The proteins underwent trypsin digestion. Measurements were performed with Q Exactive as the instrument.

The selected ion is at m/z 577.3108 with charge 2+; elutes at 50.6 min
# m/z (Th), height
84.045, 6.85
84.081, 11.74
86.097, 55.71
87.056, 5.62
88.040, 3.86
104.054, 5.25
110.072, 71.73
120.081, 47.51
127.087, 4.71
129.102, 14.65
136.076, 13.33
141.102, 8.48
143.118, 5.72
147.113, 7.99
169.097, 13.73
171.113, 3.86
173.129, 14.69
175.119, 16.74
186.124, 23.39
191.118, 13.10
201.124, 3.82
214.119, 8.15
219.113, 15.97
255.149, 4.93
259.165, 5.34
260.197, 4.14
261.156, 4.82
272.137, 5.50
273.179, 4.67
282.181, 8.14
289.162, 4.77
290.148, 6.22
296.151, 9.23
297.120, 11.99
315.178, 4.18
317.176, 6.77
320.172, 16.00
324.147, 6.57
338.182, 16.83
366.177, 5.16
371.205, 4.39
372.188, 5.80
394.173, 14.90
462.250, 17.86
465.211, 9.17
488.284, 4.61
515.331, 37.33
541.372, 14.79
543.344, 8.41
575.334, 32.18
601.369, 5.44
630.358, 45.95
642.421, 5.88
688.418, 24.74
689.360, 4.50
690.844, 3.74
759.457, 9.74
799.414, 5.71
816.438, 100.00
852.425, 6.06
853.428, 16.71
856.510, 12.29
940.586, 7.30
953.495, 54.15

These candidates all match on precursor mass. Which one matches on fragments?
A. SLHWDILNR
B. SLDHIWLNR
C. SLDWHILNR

Answer: A
Matched b and y ions stand at 8 for A, 4 for B and 5 for C.

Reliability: firm, 99%
Ion assignments: Imm-L/I = 86.097, Imm-N = 87.056, Imm-D = 88.040, Imm-H = 110.072, a2 = 173.129, y1 = 175.119, b2 = 201.124, y2-NH3 = 272.137, y2 = 289.162, int. HW-CO = 296.151, b3-H2O = 320.172, int. HW = 324.147, b3 = 338.182, y4 = 515.331, y5 = 630.358, y6-NH3 = 799.414, y6 = 816.438, y7 = 953.495